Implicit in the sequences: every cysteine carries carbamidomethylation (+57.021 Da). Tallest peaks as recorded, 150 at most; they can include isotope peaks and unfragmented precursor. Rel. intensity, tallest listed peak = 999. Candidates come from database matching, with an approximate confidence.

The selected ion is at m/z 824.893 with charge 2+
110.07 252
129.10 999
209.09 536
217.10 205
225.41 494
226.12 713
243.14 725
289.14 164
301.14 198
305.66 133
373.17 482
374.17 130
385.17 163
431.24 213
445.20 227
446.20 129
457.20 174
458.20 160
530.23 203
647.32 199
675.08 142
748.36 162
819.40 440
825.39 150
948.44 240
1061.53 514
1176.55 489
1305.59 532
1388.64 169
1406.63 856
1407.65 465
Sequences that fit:
1. NKTEDLEATSEHFK: 99%
PTMs: none
Intensity explained: 61%
Protein: Vesicle-associated membrane protein 8 (Vamp8, O70404)
Protein positions: 46-59
Residues whose order the peaks leave open: N1-K2, S10-E11, H12-K14
Ion assignments:
129.10 y1-H2O
1406.63 y12
243.14 b2
226.12 b2-NH3
1305.59 y11
1061.53 y9
1176.55 y10
819.40 y7
110.07 immonium H
948.44 y8
431.24 y3
647.32 y5
1388.64 y12-H2O
748.36 y6

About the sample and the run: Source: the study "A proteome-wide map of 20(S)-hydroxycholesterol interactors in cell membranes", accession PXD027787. Biological source: Mus musculus. Experimental condition: strain: NIH3T3; material: cell lysate; extract: biotinylated 20(S)-hydroxycholesterol probe pulldown. The peptides result from digestion with trypsin. These are HCD spectra.